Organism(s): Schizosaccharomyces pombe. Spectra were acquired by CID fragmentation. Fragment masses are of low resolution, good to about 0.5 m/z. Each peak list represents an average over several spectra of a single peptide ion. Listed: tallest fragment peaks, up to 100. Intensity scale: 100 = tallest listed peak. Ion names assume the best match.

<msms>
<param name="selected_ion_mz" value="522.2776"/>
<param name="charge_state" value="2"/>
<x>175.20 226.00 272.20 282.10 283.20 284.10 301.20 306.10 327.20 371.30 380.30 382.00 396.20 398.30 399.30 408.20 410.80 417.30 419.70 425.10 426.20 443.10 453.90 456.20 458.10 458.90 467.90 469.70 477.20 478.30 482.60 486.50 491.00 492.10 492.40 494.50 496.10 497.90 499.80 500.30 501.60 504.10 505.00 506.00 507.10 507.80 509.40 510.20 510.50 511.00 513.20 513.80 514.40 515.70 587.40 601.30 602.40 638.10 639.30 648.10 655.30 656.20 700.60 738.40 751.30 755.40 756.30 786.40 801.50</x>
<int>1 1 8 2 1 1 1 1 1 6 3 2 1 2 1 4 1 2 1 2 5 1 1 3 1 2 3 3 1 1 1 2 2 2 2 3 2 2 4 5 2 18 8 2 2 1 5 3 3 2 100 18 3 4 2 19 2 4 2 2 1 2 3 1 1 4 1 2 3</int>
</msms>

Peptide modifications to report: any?
No reportable modification.

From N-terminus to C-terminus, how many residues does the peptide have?
Number of residues: 9.

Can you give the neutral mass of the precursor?
Multiplying (m/z − 1.00728) by 2 gives a neutral mass of 1042.541 Da.

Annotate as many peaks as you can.
y2 = 272.20 | y3 = 371.30 | y4 = 500.30 | y5 = 601.30 | y7 = 801.50 | b4-NH3 = 426.20 | b7-NH3 = 755.40 | prec-H2O++ = 513.20 | y5 iso1 = 602.40 | b7-NH3 iso1 = 756.30

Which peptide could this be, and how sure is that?
1) QNTVTEVPR (0.99)

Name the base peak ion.
m/z 513.20, ion prec-H2O++, the whole peptide after loss of water.

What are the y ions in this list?
y2, y3, y4, y5 and y7.

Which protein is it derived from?
Probable 26S proteasome regulatory subunit rpn3 (rpn3, O42897), residues 26 to 34.